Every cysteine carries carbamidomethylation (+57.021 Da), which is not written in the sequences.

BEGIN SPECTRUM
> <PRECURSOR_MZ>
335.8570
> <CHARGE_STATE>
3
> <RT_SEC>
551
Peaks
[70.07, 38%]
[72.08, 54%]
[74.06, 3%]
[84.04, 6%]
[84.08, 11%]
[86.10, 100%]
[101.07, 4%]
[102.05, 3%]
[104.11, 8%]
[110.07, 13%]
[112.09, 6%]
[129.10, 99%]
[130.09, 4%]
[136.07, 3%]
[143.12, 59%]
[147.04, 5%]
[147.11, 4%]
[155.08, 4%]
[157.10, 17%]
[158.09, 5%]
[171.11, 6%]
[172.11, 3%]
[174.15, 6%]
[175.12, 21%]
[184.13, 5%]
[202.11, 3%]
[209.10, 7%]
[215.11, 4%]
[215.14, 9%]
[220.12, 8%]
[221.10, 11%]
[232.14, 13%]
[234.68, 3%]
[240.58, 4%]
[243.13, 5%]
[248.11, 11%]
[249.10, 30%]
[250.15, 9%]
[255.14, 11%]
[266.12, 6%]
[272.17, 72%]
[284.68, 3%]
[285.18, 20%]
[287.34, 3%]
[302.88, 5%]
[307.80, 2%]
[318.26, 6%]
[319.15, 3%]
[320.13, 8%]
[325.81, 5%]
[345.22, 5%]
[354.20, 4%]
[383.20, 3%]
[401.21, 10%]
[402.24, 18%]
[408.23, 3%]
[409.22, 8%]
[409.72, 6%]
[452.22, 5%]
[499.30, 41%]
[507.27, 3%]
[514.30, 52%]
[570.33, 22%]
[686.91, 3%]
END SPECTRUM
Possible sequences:
#1 GLQHAPGIGR (secure)
PTMs: none
Explained intensity: 41%
Cleavages seen: 8 of 9
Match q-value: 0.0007
Source protein: FAD-dependent oxidoreductase domain-containing protein 1 (Foxred1, Q3TQB2)
Location: 442-451
Residues whose order the peaks leave open: G1-L2
Annotation: 175.12 is y1 +R, 232.14 is y2 +G, 345.22 is y3 +I, 402.24 is y4 +G, 499.30 is y5 +P, 250.15 is y5^2, 570.33 is y6 +A, 354.20 is y7^2 +H, 171.11 is b2 +GL, 507.27 is b5 +QHA, 158.09 is y1-NH3, 215.11 is y2-NH3, 143.12 is a2, 70.07 is P immonium, 84.04 is Q-NH3 immonium, 86.10 is L/I immonium, 101.07 is Q immonium, 110.07 is H immonium, 112.09 is R-NH3 immonium

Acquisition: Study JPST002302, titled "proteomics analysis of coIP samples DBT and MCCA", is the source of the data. The sample was taken from Mus musculus. Sample conditions: genotype: wild type; treatment: anti-DBT antibody pull-down. Digestion enzyme: trypsin. Acquisition details: instrument Q Exactive, fragmentation HCD.